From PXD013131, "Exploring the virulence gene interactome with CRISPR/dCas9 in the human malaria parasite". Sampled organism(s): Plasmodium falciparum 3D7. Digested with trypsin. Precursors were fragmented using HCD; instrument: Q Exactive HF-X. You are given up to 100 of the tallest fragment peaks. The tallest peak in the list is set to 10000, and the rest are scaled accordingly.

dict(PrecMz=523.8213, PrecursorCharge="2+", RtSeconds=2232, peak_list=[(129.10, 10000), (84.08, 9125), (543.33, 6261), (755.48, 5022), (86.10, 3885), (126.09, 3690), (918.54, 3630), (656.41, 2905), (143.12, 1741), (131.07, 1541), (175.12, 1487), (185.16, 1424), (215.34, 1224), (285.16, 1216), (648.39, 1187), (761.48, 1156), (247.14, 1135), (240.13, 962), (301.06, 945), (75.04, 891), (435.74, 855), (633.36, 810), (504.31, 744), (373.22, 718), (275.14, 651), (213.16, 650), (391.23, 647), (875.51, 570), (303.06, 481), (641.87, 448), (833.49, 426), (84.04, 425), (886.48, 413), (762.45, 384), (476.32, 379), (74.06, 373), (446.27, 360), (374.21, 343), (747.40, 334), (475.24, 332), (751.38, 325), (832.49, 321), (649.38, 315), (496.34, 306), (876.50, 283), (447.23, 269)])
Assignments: immonium K-NH3 = 84.08; immonium L/I = 86.10; y(1) = 175.12; b(2)-NH3 = 275.14; b(3)-H2O = 373.22; b(3)-NH3 = 374.21; b(3) = 391.23; y(4) = 446.27; a(4) = 476.32; b(4) = 504.31; y(5) = 543.33; y(6) = 656.41; y(7) = 755.48; y(8) = 918.54
Peptide call: KYVLPSALR (0.99)
PTMs: none
Calculated mass: 1045.6284 Da
Protein match: 60S ribosomal protein L13, putative (PF3D7_1004000, Q8IJZ7)
Position in protein: 116-124
Measured neutral mass: 1045.628 Da